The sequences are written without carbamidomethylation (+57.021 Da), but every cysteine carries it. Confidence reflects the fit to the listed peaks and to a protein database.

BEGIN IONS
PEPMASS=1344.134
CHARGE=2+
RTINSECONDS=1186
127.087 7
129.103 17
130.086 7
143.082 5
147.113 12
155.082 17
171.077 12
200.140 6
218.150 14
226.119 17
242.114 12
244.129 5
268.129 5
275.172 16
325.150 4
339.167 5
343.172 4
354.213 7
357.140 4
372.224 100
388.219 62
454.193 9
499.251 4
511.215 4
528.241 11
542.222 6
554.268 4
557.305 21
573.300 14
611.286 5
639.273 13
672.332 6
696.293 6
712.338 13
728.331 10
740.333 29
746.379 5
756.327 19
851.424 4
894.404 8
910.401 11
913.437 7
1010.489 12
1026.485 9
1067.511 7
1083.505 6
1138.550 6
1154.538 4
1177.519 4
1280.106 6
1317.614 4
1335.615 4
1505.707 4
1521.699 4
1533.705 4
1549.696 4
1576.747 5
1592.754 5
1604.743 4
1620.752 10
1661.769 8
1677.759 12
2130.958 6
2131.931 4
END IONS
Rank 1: GAPGDRGEP[+15.9949]GPP[+15.9949]GPAGFAGPP[+15.9949]GADGQPGAK - 65%; else anything else - 35%
Assigned peaks:
127.09 → internal PG-CO
129.10 → y1-H2O+
130.09 → y1-NH3+
143.08 → internal P[+15.9949]G-CO
147.11 → y1+
155.08 → internal PG
171.08 → internal P[+15.9949]G
200.14 → y2-H2O+
218.15 → y2+
226.12 → b3+
242.11 → internal P[+15.9949]GA
268.13 → internal P[+15.9949]GP
275.17 → y3+
325.15 → internal GPP[+15.9949]G
339.17 → internal P[+15.9949]GPA
343.17 → internal RGE
354.21 → y4-H2O+
357.14 → internal GEP[+15.9949]G
372.22 → y4+
454.19 → internal PP[+15.9949]GAD
511.22 → internal PP[+15.9949]GADG
542.22 → internal P[+15.9949]GADGQ
554.27 → b6+
557.31 → y6+
611.29 → b7+
672.33 → y7+
712.34 → a8+
740.33 → b8+
910.40 → b10+
913.44 → y10+
1010.49 → y11+
1067.51 → y12+
1138.55 → y13+
1177.52 → b13+
1280.11 → y28++
1335.62 → precursor-NH3++
1521.70 → a17+
1549.70 → b17+
1592.75 → a18+
1620.75 → b18+
1677.76 → b19+
2130.96 → b24+

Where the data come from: The sample material stems from Homo sapiens. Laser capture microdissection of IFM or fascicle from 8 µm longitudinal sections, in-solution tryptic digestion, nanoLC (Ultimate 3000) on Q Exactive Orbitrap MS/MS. Conditions of this sample: material: Achilles tendon; extract: fascicle (laser capture). The proteins were cleaved with trypsin. MS/MS acquired on Q Exactive.